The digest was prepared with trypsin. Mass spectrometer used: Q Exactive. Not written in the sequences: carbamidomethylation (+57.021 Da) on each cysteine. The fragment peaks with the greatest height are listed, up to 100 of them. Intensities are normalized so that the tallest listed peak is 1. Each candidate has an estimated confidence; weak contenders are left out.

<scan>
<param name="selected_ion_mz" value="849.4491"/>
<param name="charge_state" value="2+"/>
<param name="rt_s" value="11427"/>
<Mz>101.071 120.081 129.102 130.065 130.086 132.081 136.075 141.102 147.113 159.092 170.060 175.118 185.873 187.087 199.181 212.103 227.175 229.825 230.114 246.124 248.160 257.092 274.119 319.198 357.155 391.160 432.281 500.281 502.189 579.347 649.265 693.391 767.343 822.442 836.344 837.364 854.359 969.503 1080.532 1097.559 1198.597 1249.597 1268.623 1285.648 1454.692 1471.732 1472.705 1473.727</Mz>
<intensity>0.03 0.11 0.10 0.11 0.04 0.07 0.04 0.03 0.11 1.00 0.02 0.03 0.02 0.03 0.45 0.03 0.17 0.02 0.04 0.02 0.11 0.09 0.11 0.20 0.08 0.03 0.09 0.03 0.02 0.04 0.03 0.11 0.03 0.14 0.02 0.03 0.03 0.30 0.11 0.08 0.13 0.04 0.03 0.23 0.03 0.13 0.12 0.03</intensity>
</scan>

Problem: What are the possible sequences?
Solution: LIWSTQFENFLATK (0.99)

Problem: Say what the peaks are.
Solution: 147.113 -> y1 | 248.160 -> y2 | 319.198 -> y3 | 432.281 -> y4 | 579.347 -> y5 | 693.391 -> y6 | 822.442 -> y7 | 969.503 -> y8 | 1097.559 -> y9 | 1198.597 -> y10 | 1285.648 -> y11 | 1471.732 -> y12 | 227.175 -> b2 | 500.281 -> b4 | 129.102 -> y1-H2O | 130.086 -> y1-NH3 | 1080.532 -> y9-NH3 | 1268.623 -> y11-NH3 | 1454.692 -> y12-NH3 | 1249.597 -> b10-NH3 | 199.181 -> a2 | 212.103 -> internal TQ-H2O | 230.114 -> internal TQ | 246.124 -> internal WS-CO | 274.119 -> internal WS | 391.160 -> internal FEN | 101.071 -> immonium Q | 120.081 -> immonium F | 159.092 -> immonium W

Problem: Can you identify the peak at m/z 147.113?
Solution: m/z 147.113 corresponds to y1, i.e. the last residue (K), charge 1+.